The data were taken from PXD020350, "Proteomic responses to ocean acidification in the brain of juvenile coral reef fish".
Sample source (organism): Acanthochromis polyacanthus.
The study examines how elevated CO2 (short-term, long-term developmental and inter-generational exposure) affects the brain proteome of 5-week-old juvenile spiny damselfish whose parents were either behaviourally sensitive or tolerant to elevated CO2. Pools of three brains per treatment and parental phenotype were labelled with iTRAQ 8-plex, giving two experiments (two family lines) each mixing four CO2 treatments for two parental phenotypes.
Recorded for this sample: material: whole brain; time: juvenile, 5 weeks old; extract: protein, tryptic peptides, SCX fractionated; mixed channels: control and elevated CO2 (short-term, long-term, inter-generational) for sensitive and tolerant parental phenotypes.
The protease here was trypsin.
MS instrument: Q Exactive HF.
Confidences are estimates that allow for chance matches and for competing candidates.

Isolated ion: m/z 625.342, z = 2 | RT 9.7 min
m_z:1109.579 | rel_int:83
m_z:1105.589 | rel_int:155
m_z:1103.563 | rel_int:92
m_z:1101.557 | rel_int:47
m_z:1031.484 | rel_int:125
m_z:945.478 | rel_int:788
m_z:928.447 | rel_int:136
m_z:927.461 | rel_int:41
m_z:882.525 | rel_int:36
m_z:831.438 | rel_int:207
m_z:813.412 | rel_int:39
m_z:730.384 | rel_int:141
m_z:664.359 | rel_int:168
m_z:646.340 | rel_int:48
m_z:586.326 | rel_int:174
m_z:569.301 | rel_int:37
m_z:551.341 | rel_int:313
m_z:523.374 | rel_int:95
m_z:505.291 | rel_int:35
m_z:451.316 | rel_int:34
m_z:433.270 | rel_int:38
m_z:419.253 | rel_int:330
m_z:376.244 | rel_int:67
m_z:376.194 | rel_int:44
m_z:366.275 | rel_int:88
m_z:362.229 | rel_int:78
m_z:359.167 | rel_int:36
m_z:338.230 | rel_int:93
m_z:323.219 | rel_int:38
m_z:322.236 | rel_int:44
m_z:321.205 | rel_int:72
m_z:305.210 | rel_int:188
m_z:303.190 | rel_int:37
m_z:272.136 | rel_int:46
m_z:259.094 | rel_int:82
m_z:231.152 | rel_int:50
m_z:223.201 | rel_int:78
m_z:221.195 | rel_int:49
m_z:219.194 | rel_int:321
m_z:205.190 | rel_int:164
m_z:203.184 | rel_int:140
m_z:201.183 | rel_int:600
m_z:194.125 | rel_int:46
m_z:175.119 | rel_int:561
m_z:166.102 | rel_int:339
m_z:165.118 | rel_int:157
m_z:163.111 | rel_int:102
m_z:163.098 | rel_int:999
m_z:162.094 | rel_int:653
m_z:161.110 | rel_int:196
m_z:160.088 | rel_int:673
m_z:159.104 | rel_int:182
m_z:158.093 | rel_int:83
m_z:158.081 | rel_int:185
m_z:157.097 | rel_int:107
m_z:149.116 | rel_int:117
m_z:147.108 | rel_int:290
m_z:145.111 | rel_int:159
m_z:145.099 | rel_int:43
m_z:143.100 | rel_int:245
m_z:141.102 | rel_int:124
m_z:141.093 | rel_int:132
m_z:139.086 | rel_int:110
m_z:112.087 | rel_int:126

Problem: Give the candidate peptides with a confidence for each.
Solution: {"[iTRAQ8plex]-NTGSPLSNR": "99%"}

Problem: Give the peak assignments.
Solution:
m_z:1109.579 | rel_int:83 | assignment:n/a
m_z:1105.589 | rel_int:155 | assignment:n/a
m_z:1103.563 | rel_int:92 | assignment:n/a
m_z:1101.557 | rel_int:47 | assignment:n/a
m_z:1031.484 | rel_int:125 | assignment:n/a
m_z:945.478 | rel_int:788 | assignment:n/a
m_z:928.447 | rel_int:136 | assignment:n/a
m_z:927.461 | rel_int:41 | assignment:n/a
m_z:882.525 | rel_int:36 | assignment:n/a
m_z:831.438 | rel_int:207 | assignment:y8
m_z:813.412 | rel_int:39 | assignment:y8-H2O
m_z:730.384 | rel_int:141 | assignment:y7
m_z:664.359 | rel_int:168 | assignment:b4
m_z:646.340 | rel_int:48 | assignment:b4-H2O
m_z:586.326 | rel_int:174 | assignment:y5
m_z:569.301 | rel_int:37 | assignment:y5-NH3
m_z:551.341 | rel_int:313 | assignment:n/a
m_z:523.374 | rel_int:95 | assignment:n/a
m_z:505.291 | rel_int:35 | assignment:n/a
m_z:451.316 | rel_int:34 | assignment:n/a
m_z:433.270 | rel_int:38 | assignment:n/a
m_z:419.253 | rel_int:330 | assignment:b1
m_z:376.244 | rel_int:67 | assignment:n/a
m_z:376.194 | rel_int:44 | assignment:y3
m_z:366.275 | rel_int:88 | assignment:n/a
m_z:362.229 | rel_int:78 | assignment:n/a
m_z:359.167 | rel_int:36 | assignment:y3-NH3
m_z:338.230 | rel_int:93 | assignment:n/a
m_z:323.219 | rel_int:38 | assignment:n/a
m_z:322.236 | rel_int:44 | assignment:n/a
m_z:321.205 | rel_int:72 | assignment:n/a
m_z:305.210 | rel_int:188 | assignment:intact tag
m_z:303.190 | rel_int:37 | assignment:n/a
m_z:272.136 | rel_int:46 | assignment:y2-NH3
m_z:259.094 | rel_int:82 | assignment:n/a
m_z:231.152 | rel_int:50 | assignment:n/a
m_z:223.201 | rel_int:78 | assignment:n/a
m_z:221.195 | rel_int:49 | assignment:n/a
m_z:219.194 | rel_int:321 | assignment:n/a
m_z:205.190 | rel_int:164 | assignment:n/a
m_z:203.184 | rel_int:140 | assignment:n/a
m_z:201.183 | rel_int:600 | assignment:n/a
m_z:194.125 | rel_int:46 | assignment:n/a
m_z:175.119 | rel_int:561 | assignment:y1
m_z:166.102 | rel_int:339 | assignment:n/a
m_z:165.118 | rel_int:157 | assignment:n/a
m_z:163.111 | rel_int:102 | assignment:n/a
m_z:163.098 | rel_int:999 | assignment:n/a
m_z:162.094 | rel_int:653 | assignment:n/a
m_z:161.110 | rel_int:196 | assignment:n/a
m_z:160.088 | rel_int:673 | assignment:n/a
m_z:159.104 | rel_int:182 | assignment:n/a
m_z:158.093 | rel_int:83 | assignment:y1-NH3
m_z:158.081 | rel_int:185 | assignment:n/a
m_z:157.097 | rel_int:107 | assignment:n/a
m_z:149.116 | rel_int:117 | assignment:n/a
m_z:147.108 | rel_int:290 | assignment:n/a
m_z:145.111 | rel_int:159 | assignment:n/a
m_z:145.099 | rel_int:43 | assignment:n/a
m_z:143.100 | rel_int:245 | assignment:n/a
m_z:141.102 | rel_int:124 | assignment:n/a
m_z:141.093 | rel_int:132 | assignment:n/a
m_z:139.086 | rel_int:110 | assignment:n/a
m_z:112.087 | rel_int:126 | assignment:Imm-R-NH3

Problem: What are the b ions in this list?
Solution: b1 and b4.